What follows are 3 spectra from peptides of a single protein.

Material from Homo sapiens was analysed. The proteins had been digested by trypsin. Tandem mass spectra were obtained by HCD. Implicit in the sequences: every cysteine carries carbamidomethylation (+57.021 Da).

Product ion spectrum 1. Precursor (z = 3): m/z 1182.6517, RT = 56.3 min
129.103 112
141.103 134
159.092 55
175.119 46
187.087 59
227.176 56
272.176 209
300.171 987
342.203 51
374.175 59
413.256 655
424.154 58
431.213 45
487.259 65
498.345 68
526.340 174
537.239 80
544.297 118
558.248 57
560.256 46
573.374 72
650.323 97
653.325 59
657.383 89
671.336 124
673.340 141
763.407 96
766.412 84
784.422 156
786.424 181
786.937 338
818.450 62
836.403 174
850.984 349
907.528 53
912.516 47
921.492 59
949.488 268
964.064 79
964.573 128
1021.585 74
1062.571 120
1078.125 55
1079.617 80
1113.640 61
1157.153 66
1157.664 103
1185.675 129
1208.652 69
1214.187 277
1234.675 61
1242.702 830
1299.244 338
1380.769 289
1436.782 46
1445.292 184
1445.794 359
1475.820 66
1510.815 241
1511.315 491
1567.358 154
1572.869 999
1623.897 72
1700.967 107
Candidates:
1. LWIIMEYLGGGSALDLLKPGPLEETYIATILR, probability 0.99
Marked peaks:
mz,ion
159.092,W immonium
175.119,y(1)
227.176,internal-II
272.176,a(2)
300.171,b(2)
342.203,internal-LDL
374.175,internal-IME
413.256,b(3)
424.154,internal-MEY
487.259,internal-IIME
498.345,a(4)
526.340,b(4)
537.239,internal-IMEY
544.297,internal-WIIM
573.374,y(5)
657.383,b(5)
786.424,b(6)
786.937,y(14)^2
850.984,y(15)^2
907.528,y(16)^2
921.492,a(7)
949.488,b(7)
964.064,y(17)^2
964.573,y(17)^2 M+1
1021.585,y(18)^2
1062.571,b(8)
1078.125,y(19)^2
1079.617,y(9)
1113.640,y(20)^2
1157.153,y(21)^2
1157.664,y(21)^2 M+1
1185.675,y(22)^2
1208.652,y(10)
1214.187,y(23)^2
1242.702,y(24)^2
1299.244,y(25)^2
1380.769,y(26)^2
1436.782,y(27)-17^2
1445.292,y(27)^2
1445.794,y(27)^2 M+1
1475.820,y(13)
1510.815,y(28)^2
1511.315,y(28)^2 M+1
1567.358,y(29)^2
1572.869,y(14)
1623.897,y(30)^2
1700.967,y(15)

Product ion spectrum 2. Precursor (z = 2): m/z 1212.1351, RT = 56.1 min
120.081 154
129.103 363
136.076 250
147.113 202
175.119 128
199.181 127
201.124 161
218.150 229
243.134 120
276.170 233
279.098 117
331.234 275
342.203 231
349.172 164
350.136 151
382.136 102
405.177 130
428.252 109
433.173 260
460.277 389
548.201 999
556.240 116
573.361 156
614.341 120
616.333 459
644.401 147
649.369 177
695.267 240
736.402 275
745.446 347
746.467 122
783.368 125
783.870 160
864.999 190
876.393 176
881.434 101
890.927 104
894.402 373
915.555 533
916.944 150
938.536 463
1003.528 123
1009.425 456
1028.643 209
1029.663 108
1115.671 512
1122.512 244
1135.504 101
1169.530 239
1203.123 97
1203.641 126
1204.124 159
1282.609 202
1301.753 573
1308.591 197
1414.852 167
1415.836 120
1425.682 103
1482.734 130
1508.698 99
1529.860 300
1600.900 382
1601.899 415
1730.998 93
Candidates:
1. [-17.0265]-QSAYDFKADIWSLGITAIELAK, probability 0.99
Marked peaks:
mz,ion
120.081,F immonium
129.103,y(1)-18
136.076,Y immonium
147.113,y(1)
201.124,y(2)-17
218.150,y(2)
243.134,internal-IE
276.170,internal-FK
279.098,internal-YD
331.234,y(3)
350.136,internal-AYD
405.177,a(4)
428.252,internal-KADI
433.173,b(4)
460.277,y(4)
548.201,b(5)
573.361,y(5)
644.401,y(6)
695.267,b(6)
745.446,y(7)
783.368,b(14)^2
783.870,b(14)^2 M+1
864.999,y(16)^2
876.393,b(8)-18
881.434,b(16)-18^2
894.402,b(8)
915.555,y(9)
916.944,b(17)-18^2
938.536,y(17)^2
1009.425,b(9)
1028.643,y(10)
1115.671,y(11)
1122.512,b(10)
1203.123,p-18^2
1301.753,y(12)
1308.591,b(11)
1508.698,b(13)
1529.860,y(14)
1600.900,y(15)
1601.899,y(15) M+1

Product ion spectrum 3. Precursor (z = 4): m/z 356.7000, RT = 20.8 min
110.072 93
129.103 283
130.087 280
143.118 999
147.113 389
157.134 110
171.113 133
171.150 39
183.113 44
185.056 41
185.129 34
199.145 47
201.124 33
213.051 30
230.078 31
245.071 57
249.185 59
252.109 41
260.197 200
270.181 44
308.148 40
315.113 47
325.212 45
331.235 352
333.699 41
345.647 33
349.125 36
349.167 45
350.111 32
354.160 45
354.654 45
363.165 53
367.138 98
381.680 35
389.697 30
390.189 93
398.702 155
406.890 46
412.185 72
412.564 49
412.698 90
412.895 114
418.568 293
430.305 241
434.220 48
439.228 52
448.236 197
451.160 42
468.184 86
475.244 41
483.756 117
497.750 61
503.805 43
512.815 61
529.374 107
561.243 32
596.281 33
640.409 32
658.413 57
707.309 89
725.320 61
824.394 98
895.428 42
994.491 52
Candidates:
1. GIDNHTKEVVAIK, probability 0.90
Marked peaks:
mz,ion
110.072,H immonium
129.103,y(1)-18
130.087,y(1)-17
143.118,a(2)
147.113,y(1)
157.134,internal-AI-28
171.113,b(2)
171.150,internal-VV-28
185.129,internal-AI
199.145,internal-VV
230.078,internal-DN
252.109,internal-NH
260.197,y(2)
270.181,internal-VVA
331.235,y(3)
367.138,internal-DNH
418.568,y(11)^3
430.305,y(4)
468.184,internal-DNHT
497.750,b(9)^2
503.805,y(9)-18^2
512.815,y(9)^2
529.374,y(5)
640.409,y(6)-18
658.413,y(6)
895.428,b(8)
994.491,b(9)

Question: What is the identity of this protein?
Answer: Serine/threonine-protein kinase 25 (STK25, O00506).

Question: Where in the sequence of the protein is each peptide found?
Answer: GIDNHTKEVVAIK (37-49), LWIIMEYLGGGSALDLLKPGPLEETYIATILR (91-122), QSAYDFKADIWSLGITAIELAK (189-210).

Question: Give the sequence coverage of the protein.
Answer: 67 out of 426 residues (16%).